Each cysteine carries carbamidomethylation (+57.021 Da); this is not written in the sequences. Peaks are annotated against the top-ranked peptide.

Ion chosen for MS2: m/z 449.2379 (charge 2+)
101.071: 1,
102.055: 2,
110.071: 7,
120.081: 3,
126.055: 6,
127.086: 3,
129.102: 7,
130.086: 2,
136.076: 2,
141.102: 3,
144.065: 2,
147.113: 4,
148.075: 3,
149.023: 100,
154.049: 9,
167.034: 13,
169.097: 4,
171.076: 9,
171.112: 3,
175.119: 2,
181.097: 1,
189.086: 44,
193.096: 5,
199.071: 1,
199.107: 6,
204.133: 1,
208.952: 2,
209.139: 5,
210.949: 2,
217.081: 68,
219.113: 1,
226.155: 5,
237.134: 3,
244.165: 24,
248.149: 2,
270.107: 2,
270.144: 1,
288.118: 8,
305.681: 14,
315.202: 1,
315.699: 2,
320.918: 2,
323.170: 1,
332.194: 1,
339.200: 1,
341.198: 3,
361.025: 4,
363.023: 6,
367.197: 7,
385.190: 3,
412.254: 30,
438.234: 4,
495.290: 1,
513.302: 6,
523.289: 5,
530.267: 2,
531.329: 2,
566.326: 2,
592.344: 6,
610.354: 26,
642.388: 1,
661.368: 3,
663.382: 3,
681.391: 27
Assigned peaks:
147.113: y1 +K
244.165: y2 +P
315.202: y3 +A
412.254: y4 +P
513.302: y5 +T
610.354: y6 +P
305.681: y6++
681.391: y7 +A
341.198: y7++
217.081: b2 +SE
288.118: b3 +A
129.102: y1-H2O
130.086: y1-NH3
226.155: y2-H2O
495.290: y5-H2O
248.149: y5-H2O++
592.344: y6-H2O
663.382: y7-H2O
332.194: y7-H2O++
199.071: b2-H2O
270.107: b3-H2O
189.086: a2
141.102: int(AP-CO)
169.097: int(AP)
171.112: int(PT-CO)
181.097: int(PT-H2O)
199.107: int(PT)
270.144: int(APT)
367.197: int(APTP)
102.055: immonium E
Peptide: SEAPTPAPK
Reliability: confident, 99%
PTMs: none; Chemical formula: C39H64N10O14; Calculated monoisotopic mass: 896.4603 Da; Share of listed intensity explained: 59%; Cleavages seen: 7 of 8; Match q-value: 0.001; Taxon: Dictyostelium discoideum; Observed mass: 896.461 Da

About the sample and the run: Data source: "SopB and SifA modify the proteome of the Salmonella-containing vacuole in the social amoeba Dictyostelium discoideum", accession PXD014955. Species listed for the study: Dictyostelium discoideum and Salmonella enterica subsp. enterica serovar Typhimurium str. 14028S. Sample conditions: fraction: gel slice 6. Digestion of the proteins employed trypsin. MS2 spectra: HCD, acquired on Q Exactive.